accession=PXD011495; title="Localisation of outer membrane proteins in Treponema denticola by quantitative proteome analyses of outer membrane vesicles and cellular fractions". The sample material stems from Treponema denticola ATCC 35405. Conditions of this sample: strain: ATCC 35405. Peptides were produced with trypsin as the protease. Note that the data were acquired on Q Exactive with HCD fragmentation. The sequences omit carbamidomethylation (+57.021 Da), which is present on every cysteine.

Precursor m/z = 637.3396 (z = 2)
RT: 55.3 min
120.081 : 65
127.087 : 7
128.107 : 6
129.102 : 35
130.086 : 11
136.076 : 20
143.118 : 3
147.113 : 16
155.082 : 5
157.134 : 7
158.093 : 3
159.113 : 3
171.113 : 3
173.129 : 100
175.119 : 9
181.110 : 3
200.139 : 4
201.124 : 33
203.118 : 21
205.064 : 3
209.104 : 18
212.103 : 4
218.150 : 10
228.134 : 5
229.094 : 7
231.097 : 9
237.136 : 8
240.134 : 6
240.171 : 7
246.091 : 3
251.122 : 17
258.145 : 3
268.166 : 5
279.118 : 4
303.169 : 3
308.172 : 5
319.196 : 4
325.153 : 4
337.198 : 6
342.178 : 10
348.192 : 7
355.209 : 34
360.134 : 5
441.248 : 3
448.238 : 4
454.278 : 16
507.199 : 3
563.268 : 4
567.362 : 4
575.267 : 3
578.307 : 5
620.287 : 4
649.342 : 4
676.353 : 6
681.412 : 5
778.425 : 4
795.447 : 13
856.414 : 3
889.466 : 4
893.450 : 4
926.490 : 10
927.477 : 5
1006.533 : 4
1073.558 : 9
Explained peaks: 120.081 = immonium F, 129.102 = y1-H2O, 130.086 = y1-NH3, 147.113 = y1, 173.129 = a2, 181.110 = int HA-CO, 200.139 = y2-H2O, 201.124 = b2, 209.104 = int HA, 218.150 = y2, 228.134 = int NI, 229.094 = int NN, 237.136 = int VH, 246.091 = int MN, 251.122 = int FM-CO, 279.118 = int FM, 308.172 = int VHA, 337.198 = y3-H2O, 342.178 = int NNI, 348.192 = b3, 355.209 = y3, 360.134 = int MNN, 441.248 = int NNIV, 454.278 = y4, 507.199 = int FMNN, 567.362 = y5, 575.267 = b5-H2O, 681.412 = y6, 778.425 = y7-NH3, 795.447 = y7, 926.490 = y8, 1073.558 = y9
Proposed sequence: SIFMNNIVHAK
Conf.: 99%
Molecular formula: C57H92N16O15S
Bond coverage: 9 of 10
Protein: MutL protein (TDE_1024, Q73NX8)
Position in protein: 201-211
Species: Treponema denticola
Measured neutral mass: 1272.665 Da
Likely interfering peptide: ASVQNVLDEATK (2+), giving 258.145 = b3, 319.196 = y3, 448.238 = y4, 563.268 = y5, 676.353 = y6, 889.466 = y8